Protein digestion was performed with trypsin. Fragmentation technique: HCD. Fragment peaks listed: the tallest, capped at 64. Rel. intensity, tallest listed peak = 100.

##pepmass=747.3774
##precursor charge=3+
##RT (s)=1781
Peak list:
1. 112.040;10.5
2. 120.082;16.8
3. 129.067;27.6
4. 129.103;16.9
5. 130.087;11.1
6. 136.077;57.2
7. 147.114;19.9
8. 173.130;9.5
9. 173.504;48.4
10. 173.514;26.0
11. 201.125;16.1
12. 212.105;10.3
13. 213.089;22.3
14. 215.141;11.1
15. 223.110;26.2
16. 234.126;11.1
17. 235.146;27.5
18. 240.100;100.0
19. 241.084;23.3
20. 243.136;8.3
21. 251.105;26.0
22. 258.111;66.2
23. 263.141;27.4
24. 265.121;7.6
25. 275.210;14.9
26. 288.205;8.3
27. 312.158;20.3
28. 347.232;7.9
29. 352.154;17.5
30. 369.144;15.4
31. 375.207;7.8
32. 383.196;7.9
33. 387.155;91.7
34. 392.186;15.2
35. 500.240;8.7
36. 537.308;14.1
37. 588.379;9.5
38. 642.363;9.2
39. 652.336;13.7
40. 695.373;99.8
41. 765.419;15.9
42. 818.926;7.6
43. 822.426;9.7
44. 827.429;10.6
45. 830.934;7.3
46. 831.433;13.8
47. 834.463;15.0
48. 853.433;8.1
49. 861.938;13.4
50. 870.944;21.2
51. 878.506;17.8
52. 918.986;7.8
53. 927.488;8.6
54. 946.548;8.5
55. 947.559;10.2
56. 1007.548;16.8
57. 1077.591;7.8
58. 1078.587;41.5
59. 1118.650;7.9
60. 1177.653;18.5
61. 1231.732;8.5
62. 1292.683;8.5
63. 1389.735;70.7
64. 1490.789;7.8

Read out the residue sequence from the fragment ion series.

Precursor record: m/z 747.3774 | charge 3+ | neutral mass 2239.110 Da.

y ions in order from the C-terminus, measured from water plus a proton (19.018):
y1 147.114: +128.096 = K
y2 275.210: +128.096 = K
y4 537.308: +262.098 = a mass that would fit D + F, or M + M
y5 652.336: +115.028 = D
y6 765.419: +113.083 = L/I
y7 878.506: +113.087 = L/I
y8 1007.548: +129.042 = E
y9 1078.587: +71.039 = A
y10 1177.653: +99.066 = V
y11 1292.683: +115.030 = D
y12 1389.735: +97.052 = P
y13 1490.789: +101.054 = T
Remaining mass between the last y ion and MH+: 749.33 = an open gap

b ladder, read from the N-terminal end, beginning with a proton (1.007):
b2 258.111: +257.104 = a mass that would fit A + W, or E + Q
b3 387.155: +129.044 = E
b4 500.240: +113.085 = L/I

b 500.240 plus y 1490.789 differs from the neutral mass plus two protons by 250.10 = a mass that would fit S + Y

What the steps support is [gap 257.104]EL[gap 250.10]TPDVAELLD[gap 262.098]KK; they leave the rest open. Leu and Ile weigh the same, so both are written L.

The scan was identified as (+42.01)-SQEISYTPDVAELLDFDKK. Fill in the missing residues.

Gap 257.104 -> (+42.01)-SQ (257.101)
Gap 250.10 -> SY (250.095)
Gap 262.098 -> FD (262.095)
The peptide's calculated mass is 2239.090 Da.

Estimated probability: 99%
Peak identities:
b2-H2O	240.100
y12²⁺	695.373
b3	387.155
y12	1389.735
b2	258.111
Y immonium	136.077
y9	1078.587
SY-CO internal	223.110
SY internal	251.105
b2-NH3	241.084
PD internal	213.089
y15²⁺	870.944
PDV internal	312.158
y1	147.114
y10	1177.653
y7	878.506
SYT internal	352.154
y1-H2O	129.103
F immonium	120.082
y8	1007.548
IS internal	201.125
y6	765.419
b3-H2O	369.144
y2	275.210
y4	537.308
y5	652.336
y15-H2O²⁺	861.938
EI-CO internal	215.141
y1-NH3	130.087
y14²⁺	827.429
IS-CO internal	173.130
b4	500.240
y16²⁺	927.488
y11	1292.683
EI internal	243.136
PDVA internal	383.196
y13	1490.789
YT internal	265.121
Likely co-fragmented peptide: YVEVSPGVNDTMENLLQSIK, 3+, precursor 746.05. Ions: b2 263.141, y3 347.232, b3 392.186, y5 588.379, b8 831.433